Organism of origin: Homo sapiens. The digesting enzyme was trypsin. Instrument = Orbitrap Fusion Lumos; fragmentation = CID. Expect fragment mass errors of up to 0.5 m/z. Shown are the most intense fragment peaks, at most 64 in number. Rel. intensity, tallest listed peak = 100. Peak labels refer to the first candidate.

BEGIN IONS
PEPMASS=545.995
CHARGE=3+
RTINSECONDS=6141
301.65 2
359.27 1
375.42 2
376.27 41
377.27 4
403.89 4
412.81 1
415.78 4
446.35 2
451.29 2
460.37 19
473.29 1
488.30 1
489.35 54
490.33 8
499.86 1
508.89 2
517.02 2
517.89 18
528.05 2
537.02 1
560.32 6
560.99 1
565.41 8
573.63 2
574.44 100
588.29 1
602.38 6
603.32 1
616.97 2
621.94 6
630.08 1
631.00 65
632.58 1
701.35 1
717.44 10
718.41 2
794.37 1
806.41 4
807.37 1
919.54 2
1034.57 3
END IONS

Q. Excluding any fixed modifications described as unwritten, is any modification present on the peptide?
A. Yes, modified as follows: a TMT 6/10/11-plex tag on K2 and a TMT 6/10/11-plex tag on K10.

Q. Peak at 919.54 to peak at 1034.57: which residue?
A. They sit 115.03 apart, and that matches aspartate (D) (residue mass 115.03).

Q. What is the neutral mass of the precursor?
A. Using (m/z − 1.00728) × 3, the mass is 1634.963 Da.

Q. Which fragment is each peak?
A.
- y1, 376.27
- y2, 489.35
- y3, 602.38
- y4, 717.44
- y5²⁺, 415.78
- b5, 806.41
- b5²⁺, 403.89
- b6, 919.54
- b6²⁺, 460.37
- b7, 1034.57
- b7²⁺, 517.89
- b8²⁺, 574.44
- b9²⁺, 631.00
- b7-H2O²⁺, 508.89
- b8-H2O²⁺, 565.41
- b9-H2O²⁺, 621.94
- a3, 560.32
- y1+i, 377.27
- y2+i, 490.33
- y3+i, 603.32
- b5+i, 807.37

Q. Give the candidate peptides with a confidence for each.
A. DK[TMT6plex]DFAIDIIK[TMT6plex]
How sure: near certain, 99%

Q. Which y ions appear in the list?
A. y1, y2, y3, y4 and y5.